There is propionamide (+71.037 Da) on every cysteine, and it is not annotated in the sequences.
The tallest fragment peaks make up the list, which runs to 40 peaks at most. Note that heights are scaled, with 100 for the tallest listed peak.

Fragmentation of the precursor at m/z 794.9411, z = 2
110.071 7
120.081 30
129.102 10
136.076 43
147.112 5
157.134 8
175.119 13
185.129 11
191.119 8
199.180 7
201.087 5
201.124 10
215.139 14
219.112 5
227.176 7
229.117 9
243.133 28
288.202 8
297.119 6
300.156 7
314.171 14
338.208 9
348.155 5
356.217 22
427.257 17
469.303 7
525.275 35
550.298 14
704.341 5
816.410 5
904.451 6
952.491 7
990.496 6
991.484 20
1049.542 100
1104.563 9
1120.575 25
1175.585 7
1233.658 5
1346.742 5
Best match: EILLAPPQFYEIR
P(correct): 99%
Chemical formula: C76H117N17O20
Calculated mass: 1587.8661 Da
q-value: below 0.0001
Organism: Bos taurus
Precursor neutral mass: 1587.868 Da
Residues whose order the peaks leave open: E1-I2, P7-E11
Ions assigned:
* 120.081 = imm. F
* 136.076 = imm. Y
* 157.134 = int(LA-CO)
* 175.119 = y1
* 185.129 = int(LA)
* 199.180 = int(IL-CO)
* 215.139 = a2
* 227.176 = int(IL)
* 243.133 = b2
* 288.202 = y2
* 338.208 = b3-H2O
* 356.217 = b3
* 469.303 = b4
* 525.275 = y8^2
* 952.491 = y7
* 1049.542 = y8
* 1120.575 = y9
* 1233.658 = y10
* 1346.742 = y11

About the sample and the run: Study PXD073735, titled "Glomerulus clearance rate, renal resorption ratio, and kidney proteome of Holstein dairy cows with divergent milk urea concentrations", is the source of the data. The sample material stems from Bos taurus. Conditions of this sample: strain: German Holstein; material: kidney cortex and medulla; medium: total mixed ration, 15% crude protein. Proteins were cut into peptides with trypsin. For these measurements the instrument was Q Exactive HF.